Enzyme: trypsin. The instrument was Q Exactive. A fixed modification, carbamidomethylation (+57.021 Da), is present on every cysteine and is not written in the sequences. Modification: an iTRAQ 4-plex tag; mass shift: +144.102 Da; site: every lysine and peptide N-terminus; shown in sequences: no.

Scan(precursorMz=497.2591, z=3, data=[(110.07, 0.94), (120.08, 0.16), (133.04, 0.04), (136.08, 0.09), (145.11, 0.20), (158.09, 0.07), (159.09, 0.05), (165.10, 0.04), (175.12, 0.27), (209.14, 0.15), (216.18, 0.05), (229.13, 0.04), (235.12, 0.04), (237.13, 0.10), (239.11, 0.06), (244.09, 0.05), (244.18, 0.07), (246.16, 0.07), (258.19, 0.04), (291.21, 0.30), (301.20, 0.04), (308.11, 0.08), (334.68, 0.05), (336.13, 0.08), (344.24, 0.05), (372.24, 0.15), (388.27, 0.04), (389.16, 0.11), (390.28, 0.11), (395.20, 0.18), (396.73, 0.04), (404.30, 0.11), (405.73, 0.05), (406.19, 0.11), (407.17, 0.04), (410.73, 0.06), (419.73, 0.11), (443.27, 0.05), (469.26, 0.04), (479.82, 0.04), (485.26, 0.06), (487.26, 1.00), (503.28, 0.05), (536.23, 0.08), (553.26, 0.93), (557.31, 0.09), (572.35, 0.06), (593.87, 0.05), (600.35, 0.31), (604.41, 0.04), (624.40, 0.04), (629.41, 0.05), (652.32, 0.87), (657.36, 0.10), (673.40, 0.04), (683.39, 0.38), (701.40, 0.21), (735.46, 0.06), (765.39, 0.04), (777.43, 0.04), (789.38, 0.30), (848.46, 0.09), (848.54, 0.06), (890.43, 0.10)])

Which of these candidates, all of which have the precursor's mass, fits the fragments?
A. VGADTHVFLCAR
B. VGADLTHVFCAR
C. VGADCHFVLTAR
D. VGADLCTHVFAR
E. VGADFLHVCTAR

B

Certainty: confident
Peak labels: imm. H 110.07; imm. F 120.08; imm. C(cam) 133.04; intact tag 145.11; y1-NH3 158.09; y1 175.12; internal HV-CO 209.14; a1 216.18; y2-NH3 229.13; internal HV 237.13; internal TH 239.11; internal GAD 244.09; b1 244.18; y2 246.16; b2 301.20; internal FC 308.11; a3 344.24; b3 372.24; y3-NH3 389.16; y6^2 395.20; y3 406.19; internal VFC 407.17; b7-H2O^2 410.73; b7^2 419.73; b8^2 469.26; b4 487.26; y4-NH3 536.23; y4 553.26; a5 572.35; b5 600.35; y5 652.32; b6-H2O 683.39; b6 701.40; y6 789.38; y7 890.43